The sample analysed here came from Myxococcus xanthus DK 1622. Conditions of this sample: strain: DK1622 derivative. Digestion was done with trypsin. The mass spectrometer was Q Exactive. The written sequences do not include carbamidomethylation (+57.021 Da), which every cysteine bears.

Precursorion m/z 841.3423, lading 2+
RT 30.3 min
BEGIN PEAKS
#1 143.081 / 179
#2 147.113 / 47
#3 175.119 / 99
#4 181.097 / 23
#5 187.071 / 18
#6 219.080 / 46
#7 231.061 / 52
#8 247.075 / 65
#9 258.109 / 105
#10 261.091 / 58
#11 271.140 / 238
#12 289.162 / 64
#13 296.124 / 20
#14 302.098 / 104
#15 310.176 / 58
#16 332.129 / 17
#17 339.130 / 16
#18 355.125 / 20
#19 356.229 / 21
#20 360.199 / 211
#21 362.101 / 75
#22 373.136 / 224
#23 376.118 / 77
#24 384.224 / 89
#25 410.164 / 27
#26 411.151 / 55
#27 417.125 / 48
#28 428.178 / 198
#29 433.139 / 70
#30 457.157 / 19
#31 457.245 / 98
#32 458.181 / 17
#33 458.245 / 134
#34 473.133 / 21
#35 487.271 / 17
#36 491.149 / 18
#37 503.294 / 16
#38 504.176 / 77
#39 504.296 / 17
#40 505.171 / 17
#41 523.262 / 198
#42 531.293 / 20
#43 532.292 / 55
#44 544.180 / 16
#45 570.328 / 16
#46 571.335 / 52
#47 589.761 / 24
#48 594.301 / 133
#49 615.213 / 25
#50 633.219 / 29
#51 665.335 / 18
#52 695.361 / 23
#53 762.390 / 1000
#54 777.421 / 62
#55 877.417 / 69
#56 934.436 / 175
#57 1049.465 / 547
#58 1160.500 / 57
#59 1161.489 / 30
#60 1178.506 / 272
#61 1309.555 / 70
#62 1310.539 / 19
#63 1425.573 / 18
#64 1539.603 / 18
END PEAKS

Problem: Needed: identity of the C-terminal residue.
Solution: The residue is arginine (R).

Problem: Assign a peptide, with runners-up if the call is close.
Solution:
- AADDMEN[Deamidated]GDPAAYANR (99%)

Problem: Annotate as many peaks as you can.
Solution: 143.081 is b2, 175.119 is y1, 187.071 is AD internal, 219.080 is DM-CO internal, 231.061 is DD internal, 247.075 is DM internal, 258.109 is b3, 261.091 is ME internal, 289.162 is y2, 302.098 is ADD internal, 355.125 is b4-H2O, 360.199 is y3, 362.101 is DDM internal, 373.136 is b4, 376.118 is DME internal, 417.125 is EN[Deamidated]GD internal, 433.139 is ADDM internal, 504.176 is b5, 523.262 is y4, 589.761 is y11²⁺, 594.301 is y5, 615.213 is b6-H2O, 633.219 is b6, 665.335 is y6, 762.390 is y7, 877.417 is y8, 934.436 is y9, 1049.465 is y10, 1160.500 is y11-H2O, 1161.489 is y11-NH3, 1178.506 is y11, 1309.555 is y12, 1539.603 is y14

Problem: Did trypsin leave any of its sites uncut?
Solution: There are none.

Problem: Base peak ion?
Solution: mz=762.390; ion=y7; description=the last 7 residues (PAAYANR), charge 1+

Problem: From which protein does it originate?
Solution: PilZ domain-containing protein (MXAN_4567, Q1D3N8), residues 26 to 41.

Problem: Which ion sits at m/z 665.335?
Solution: The signal at m/z 665.335 is annotated y6: the last 6 residues (AAYANR), charge 1+.